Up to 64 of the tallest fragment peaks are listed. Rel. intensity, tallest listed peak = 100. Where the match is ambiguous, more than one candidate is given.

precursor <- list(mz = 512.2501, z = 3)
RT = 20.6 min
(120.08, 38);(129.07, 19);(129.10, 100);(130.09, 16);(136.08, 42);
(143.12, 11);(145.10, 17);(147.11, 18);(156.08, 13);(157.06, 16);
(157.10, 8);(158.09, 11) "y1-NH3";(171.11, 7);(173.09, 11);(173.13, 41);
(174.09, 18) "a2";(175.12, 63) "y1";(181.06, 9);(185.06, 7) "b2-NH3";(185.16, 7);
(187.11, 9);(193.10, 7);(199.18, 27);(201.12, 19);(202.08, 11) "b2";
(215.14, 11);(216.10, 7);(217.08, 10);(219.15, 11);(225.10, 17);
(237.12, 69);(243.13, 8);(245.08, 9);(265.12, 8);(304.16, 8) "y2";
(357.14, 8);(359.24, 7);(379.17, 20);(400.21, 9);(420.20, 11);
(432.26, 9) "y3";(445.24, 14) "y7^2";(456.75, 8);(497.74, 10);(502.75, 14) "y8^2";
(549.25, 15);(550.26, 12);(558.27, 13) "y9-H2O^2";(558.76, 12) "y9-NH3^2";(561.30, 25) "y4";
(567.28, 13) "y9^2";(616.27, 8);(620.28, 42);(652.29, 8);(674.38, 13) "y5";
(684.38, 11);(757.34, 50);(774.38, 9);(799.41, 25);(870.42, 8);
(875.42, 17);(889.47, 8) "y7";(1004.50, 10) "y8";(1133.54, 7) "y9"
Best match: NSSLEDSQIEKER
Estimated confidence: 99%
Also possible: none
Modified residues: none | Formula: C61H103N19O27 | Calculated monoisotopic mass: 1533.7271 Da | Mass error: +0.9 ppm | Share of listed intensity explained: 23% | Bond coverage: 9 of 12 | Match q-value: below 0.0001 | Source protein: Cytochrome b-c1 complex subunit 1, mitochondrial (Uqcrc1, Q9CZ13) | Species: Mus musculus | Peptide ends: one end was not made by the enzyme | Order not fixed by the main ion series: N1-S2, S3-L4, S7-Q8

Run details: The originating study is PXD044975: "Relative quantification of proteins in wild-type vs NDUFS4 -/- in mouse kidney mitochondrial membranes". organism=Mus musculus. The sample: material: kidney mitochondrial membranes; genotype: Ndufs4 knockout (-/-); health: Leigh syndrome model; time: age 4-5 weeks. The protease used was trypsin. MS/MS on Q Exactive HF, fragmentation by HCD.